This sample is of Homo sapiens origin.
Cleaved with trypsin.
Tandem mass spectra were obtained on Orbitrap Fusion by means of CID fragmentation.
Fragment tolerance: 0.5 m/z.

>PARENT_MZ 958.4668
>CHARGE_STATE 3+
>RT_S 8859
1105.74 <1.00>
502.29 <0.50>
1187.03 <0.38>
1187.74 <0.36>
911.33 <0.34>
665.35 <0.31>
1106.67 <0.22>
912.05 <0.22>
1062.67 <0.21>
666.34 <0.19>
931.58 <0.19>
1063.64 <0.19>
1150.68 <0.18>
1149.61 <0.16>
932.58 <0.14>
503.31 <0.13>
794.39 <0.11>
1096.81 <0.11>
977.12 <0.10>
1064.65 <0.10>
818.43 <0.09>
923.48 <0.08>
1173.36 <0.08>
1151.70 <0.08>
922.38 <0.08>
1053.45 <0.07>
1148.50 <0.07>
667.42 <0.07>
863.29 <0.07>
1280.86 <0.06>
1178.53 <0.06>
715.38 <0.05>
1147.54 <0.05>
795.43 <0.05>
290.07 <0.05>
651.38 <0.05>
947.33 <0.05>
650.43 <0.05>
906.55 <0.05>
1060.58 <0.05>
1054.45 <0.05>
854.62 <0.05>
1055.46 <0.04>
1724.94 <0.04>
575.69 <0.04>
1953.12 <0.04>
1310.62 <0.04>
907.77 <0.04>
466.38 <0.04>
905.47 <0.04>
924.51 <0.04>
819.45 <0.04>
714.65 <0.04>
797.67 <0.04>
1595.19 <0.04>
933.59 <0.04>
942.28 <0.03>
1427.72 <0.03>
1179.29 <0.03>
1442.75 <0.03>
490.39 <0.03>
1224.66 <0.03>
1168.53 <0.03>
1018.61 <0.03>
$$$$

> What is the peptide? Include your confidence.
(+229.16)-FLC(+57.02)PAIMSPSLFNLMQEYPDDR
Match confidence: 0.99

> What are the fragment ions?
y4	502.29
b18++	1187.03
b14++	911.33
y5	665.35
b7	1062.67
b6	931.58
b8	1149.61
y4 M+1	503.31
y6	794.39
b5	818.43
y7	922.38
y8	1053.45
y9-H2O	1148.50
y6 M+1	795.43
y2	290.07
b3	650.43
y15++	906.55
y8 M+1	1054.45
y14	1724.94
y7-NH3	905.47
b5 M+1	819.45
y11++	714.65
b12++	797.67
y11	1427.72
b2	490.39

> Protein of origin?
Ras GTPase-activating protein nGAP (RASAL2, Q9UJF2), residues 481 to 502.

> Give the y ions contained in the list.
y2, y4, y5, y6, y7, y8, y11, y14 and y15.